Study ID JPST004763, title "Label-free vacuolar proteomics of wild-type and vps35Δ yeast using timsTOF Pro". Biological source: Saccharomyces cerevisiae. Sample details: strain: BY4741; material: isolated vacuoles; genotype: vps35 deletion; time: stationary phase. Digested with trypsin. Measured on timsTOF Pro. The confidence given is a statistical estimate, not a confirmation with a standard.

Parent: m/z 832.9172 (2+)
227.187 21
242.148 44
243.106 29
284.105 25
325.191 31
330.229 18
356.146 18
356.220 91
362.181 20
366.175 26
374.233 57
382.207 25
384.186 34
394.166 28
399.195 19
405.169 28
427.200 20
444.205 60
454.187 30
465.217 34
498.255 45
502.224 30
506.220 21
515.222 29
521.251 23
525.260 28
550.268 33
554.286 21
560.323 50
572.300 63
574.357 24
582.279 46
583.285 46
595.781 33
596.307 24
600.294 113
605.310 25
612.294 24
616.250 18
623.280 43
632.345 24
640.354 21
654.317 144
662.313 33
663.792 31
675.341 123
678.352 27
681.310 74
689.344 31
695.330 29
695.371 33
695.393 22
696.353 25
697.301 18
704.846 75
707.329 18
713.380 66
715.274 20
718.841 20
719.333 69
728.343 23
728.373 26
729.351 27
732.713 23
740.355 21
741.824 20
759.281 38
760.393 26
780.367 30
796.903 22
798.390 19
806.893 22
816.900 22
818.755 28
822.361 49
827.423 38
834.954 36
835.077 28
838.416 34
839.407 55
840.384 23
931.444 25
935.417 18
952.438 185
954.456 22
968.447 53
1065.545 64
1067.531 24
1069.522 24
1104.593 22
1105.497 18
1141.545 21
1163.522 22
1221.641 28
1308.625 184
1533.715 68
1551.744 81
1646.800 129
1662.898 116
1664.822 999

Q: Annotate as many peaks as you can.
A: 374.233 [y3+ +NIK], 560.323 [y4+ +W], 675.341 [y5+ +D], 838.416 [y6+ +Y], 952.438 [y7+ +N], 1065.545 [y8+ +L], 1221.641 [y10+ +GV], 1551.744 [y14+], 444.205 [b5+], 600.294 [b7+ +GV], 713.380 [b8+ +L], 827.423 [b9+ +N], 1105.497 [b11+ +YD], 935.417 [y7-NH3+], 695.330 [y12-H2O++], 1533.715 [y14-H2O+], 582.279 [b7-H2O+], 695.371 [b8-H2O+], 572.300 [a7+], 1664.822 [precursor+], 506.220 [internal LNYD]

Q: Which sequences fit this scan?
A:
1. LGSGEGVLNYDWNIK (confidence 0.99)
Another precursor seems to contribute: LIEPELFNGYNPEK, 2+, precursor 831.92. Ions: 356.220 [b3+], 695.393 [b6+], 707.329 [y6+], 968.447 [y8+]